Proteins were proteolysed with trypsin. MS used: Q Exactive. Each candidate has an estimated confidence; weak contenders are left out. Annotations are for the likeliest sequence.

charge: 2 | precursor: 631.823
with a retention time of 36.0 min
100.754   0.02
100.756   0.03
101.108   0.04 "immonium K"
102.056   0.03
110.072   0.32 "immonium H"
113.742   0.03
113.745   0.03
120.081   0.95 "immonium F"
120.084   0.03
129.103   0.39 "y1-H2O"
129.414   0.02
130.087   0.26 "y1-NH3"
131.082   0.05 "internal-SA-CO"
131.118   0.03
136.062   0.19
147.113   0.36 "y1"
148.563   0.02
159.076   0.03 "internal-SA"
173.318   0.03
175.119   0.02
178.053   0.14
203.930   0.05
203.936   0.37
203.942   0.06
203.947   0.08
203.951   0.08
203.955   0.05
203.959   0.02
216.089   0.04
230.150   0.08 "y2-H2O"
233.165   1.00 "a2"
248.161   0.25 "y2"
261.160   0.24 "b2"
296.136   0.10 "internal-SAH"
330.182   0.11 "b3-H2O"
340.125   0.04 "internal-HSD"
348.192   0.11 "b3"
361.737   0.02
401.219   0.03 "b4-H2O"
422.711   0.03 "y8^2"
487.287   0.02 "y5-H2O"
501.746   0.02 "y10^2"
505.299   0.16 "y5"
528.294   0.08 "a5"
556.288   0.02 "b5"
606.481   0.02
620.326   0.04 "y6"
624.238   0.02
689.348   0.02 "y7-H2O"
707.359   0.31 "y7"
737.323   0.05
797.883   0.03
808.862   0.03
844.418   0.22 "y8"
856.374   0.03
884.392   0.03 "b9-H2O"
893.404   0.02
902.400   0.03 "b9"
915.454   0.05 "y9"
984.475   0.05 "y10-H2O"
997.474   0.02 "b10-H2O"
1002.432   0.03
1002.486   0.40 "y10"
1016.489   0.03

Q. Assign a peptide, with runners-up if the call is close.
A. FISAHSDGSLTK
Probability correct: 99%

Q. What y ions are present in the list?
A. y1, y2, y5, y6, y7, y8, y9 and y10.

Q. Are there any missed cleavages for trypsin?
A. No, none.

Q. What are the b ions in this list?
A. b2, b3, b5 and b9.

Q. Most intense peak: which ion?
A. The signal at m/z 233.165 is annotated a2: the first 2 residues (FI), charge 1+, minus CO.